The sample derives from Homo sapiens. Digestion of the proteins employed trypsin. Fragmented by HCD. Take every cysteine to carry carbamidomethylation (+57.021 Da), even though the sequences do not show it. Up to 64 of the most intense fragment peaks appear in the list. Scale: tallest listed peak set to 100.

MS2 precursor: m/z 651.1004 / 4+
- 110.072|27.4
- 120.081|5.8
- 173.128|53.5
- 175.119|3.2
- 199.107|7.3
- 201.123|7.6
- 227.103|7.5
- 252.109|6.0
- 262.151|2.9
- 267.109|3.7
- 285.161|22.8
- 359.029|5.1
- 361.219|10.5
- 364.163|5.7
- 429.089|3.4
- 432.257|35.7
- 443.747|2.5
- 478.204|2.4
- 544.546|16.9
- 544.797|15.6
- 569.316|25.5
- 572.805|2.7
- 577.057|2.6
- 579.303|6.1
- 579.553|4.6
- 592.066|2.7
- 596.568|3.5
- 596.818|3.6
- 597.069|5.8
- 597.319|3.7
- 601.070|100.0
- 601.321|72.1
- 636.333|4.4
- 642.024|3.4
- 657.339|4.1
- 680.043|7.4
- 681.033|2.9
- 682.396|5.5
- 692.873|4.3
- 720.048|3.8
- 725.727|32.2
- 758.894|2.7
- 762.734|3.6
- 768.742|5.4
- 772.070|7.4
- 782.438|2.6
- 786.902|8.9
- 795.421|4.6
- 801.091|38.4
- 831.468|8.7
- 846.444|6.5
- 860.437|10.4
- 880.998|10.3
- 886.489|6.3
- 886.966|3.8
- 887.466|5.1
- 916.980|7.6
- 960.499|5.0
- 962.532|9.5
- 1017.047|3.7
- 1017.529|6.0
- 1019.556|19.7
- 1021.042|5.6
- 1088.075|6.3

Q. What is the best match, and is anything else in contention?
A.
#1 SLPEHNYVVLRYLMGFLHAVSR 99%

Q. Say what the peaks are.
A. 175.12 y1, 262.15 y2, 361.22 y3, 432.26 y4, 569.32 y5, 285.16 y5^2+, 682.40 y6, 886.49 y8, 443.75 y8^2+, 1017.53 y9, 831.47 y14^2+, 881.00 y15^2+, 962.53 y16^2+, 642.02 y16^3+, 1019.56 y17^2+, 680.04 y17^3+, 725.73 y18^3+, 768.74 y19^3+, 801.09 y20^3+, 601.07 y20^4+, 201.12 b2, 886.97 b15^2+, 960.50 b16^2+, 173.13 a2, 199.11 internal PE-CO, 227.10 internal PE, 252.11 internal HN, 267.11 internal EH, 364.16 internal PEH, 478.20 internal PEHN, 110.07 imm(H), 120.08 imm(F), 601.32 y20^4+ isotope, 887.47 b15^2+ isotope